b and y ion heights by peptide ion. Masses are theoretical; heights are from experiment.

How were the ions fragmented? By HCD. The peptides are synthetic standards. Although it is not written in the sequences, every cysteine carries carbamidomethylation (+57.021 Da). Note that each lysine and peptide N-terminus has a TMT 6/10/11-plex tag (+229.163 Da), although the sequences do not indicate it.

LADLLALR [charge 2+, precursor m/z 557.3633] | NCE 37
175.119 [699] y1
288.203 [60] y2
343.254 [210] b1
359.240 [50] y3
414.291 [120] b2
472.324 [50] y4
529.318 [999] b3
585.408 [949] y5
642.402 [669] b4
700.435 [90] y6
755.486 [529] b5
771.472 [280] y7
826.524 [569] b6
939.608 [140] b7

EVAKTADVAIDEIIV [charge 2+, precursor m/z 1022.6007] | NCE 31
231.170 [20] y2
359.213 [20] b1
458.281 [10] b2
587.348 [180] b7++
636.882 [80] b8++
672.400 [180] b9++
728.942 [160] b10++
786.456 [370] b11++
850.977 [999] b12++
907.519 [559] b13++
964.061 [180] b14++
1173.688 [30] b7
1272.756 [20] b8
1343.793 [20] b9
1456.878 [10] b10

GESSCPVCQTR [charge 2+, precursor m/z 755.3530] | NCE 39
175.119 [589] y1
276.167 [100] y2
287.192 [130] b1
404.225 [120] y3
416.234 [330] b2
503.266 [200] b3
564.256 [120] y4
590.298 [270] b4
750.329 [999] b5
760.377 [400] y6
847.382 [90] b6
920.408 [140] y7
946.450 [450] b7
1007.440 [130] y8
1094.472 [330] y9
1106.481 [120] b8
1335.587 [130] b10